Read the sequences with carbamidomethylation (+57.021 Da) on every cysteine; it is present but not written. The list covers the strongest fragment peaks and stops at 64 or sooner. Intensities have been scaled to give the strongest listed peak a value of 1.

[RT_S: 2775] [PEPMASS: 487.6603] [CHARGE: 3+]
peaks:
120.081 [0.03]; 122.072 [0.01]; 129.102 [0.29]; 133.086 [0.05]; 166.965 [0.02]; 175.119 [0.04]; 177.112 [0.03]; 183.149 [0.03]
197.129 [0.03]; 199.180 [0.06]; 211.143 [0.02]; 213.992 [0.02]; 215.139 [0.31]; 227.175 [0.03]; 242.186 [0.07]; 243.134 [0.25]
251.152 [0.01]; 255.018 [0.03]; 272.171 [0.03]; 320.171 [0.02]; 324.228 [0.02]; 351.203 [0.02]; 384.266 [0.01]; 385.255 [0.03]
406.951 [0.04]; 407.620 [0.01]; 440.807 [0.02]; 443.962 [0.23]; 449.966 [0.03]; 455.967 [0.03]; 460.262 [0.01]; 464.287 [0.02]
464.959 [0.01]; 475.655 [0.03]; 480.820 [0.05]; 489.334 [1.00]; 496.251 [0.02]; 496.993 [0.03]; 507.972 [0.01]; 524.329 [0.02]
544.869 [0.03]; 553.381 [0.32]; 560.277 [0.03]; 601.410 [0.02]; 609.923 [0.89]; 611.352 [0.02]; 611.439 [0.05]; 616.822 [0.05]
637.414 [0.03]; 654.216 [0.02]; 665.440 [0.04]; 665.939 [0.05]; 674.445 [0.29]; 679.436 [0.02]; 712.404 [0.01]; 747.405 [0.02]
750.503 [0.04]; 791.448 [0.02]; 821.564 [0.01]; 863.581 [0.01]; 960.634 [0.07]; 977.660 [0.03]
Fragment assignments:
175.119,y1
183.149,PL-CO internal
199.180,LL-CO internal
211.143,PL internal
215.139,a2
227.175,LL internal
242.186,LK internal
243.134,b2
272.171,y2
324.228,PLL internal
384.266,y6²⁺
385.255,y3
406.951,y10³⁺
440.807,y7²⁺
449.966,y11³⁺
480.820,y8-NH3²⁺
489.334,y8²⁺
524.329,y4-NH3
544.869,y9-NH3²⁺
553.381,y9²⁺
601.410,y10-NH3²⁺
609.923,y10²⁺
637.414,y5-NH3
665.440,y11-H2O²⁺
665.939,y11-H2O²⁺+i
674.445,y11²⁺
750.503,y6-NH3
863.581,y7-NH3
960.634,y8-NH3
977.660,y8
ID: LELKPLLLRLPR (secure)
Molecular formula: C69H125N19O15
Monoisotopic mass: 1459.9603 Da
Intensity explained: 76%
Source protein: Fanconi anemia group E protein (FANCE, Q9HB96)
Taxon: Homo sapiens
Neutral mass: 1459.959 Da
Residues whose order the peaks leave open: L7-R9

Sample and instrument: Organism of origin: Homo sapiens. Digestion enzyme: trypsin. Ion dissociation was performed by HCD.